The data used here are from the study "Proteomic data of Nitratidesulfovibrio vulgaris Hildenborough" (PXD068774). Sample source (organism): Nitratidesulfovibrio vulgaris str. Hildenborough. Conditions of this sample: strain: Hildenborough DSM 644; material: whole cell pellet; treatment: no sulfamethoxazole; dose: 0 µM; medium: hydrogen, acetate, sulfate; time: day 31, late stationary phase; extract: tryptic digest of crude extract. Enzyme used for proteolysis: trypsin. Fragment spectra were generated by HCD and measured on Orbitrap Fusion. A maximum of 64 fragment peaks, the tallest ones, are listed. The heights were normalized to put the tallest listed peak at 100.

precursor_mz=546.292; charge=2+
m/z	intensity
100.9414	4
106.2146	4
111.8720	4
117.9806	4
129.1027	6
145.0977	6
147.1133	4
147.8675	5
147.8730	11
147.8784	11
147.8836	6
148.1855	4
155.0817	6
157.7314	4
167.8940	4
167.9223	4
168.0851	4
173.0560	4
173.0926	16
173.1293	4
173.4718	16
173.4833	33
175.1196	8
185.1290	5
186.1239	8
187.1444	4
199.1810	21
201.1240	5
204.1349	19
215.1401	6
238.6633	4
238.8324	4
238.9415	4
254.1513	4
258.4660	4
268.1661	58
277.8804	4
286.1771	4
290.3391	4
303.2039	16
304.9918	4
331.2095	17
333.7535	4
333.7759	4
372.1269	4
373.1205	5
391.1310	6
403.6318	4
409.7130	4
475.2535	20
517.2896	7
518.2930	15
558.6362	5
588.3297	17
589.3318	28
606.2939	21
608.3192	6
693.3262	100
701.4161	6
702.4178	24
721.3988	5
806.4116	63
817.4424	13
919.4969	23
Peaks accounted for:
* 147.1133 = y1
* 204.1349 = y2
* 303.2039 = y3
* 475.2535 = y5
* 606.2939 = y6
* 693.3262 = y7
* 806.4116 = y8
* 919.4969 = y9
* 173.0926 = b2
* 286.1771 = b3
* 129.1027 = y1-H2O
* 186.1239 = y2-H2O
* 155.0817 = b2-H2O
* 268.1661 = b3-H2O
* 145.0977 = a2
* 173.0560 = int GD
* 173.1293 = int LS-CO
* 187.1444 = int TL-CO
* 201.1240 = int LS
* 215.1401 = int TL
* 391.1310 = int SMGD
Candidate: ATLLSMGDVGK
Confidence: 0.99
Close rivals: none
Formula: C46H82N12O16S | Theoretical neutral mass: 1090.5692 Da | Share of listed intensity explained: 53% | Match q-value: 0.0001 | Precursor neutral mass: 1090.569 Da | Residues the ladder does not order: A1-T2, G7-D8